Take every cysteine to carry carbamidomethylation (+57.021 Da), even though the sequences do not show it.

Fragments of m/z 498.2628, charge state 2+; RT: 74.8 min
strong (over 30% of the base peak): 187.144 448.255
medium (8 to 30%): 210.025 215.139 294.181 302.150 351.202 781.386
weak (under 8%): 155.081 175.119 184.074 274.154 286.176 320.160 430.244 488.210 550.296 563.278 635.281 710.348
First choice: TLAFDPGFK
Certainty: very strong
Modified residues: none | Monoisotopic mass: 994.5124 Da | Error: -1.3 ppm | Share of listed intensity explained: 87% | Bond coverage: 6 of 8 | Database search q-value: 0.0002 | Termini: one end was not made by the enzyme | Stretches of unproven order: T1-L2, F8-K9
Annotated peaks:
* 448.255 = y4
* 187.144 = a2
* 215.139 = b2
* 781.386 = y7
* 294.181 = y2
* 302.150 = internal PGF
* 351.202 = y3
* 155.081 = internal PG
* 710.348 = y6
* 430.244 = y4-H2O
* 286.176 = b3
* 563.278 = y5

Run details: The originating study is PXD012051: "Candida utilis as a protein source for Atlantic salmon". Origin (species): Salmo salar. The sample was digested using trypsin. Run on Q Exactive.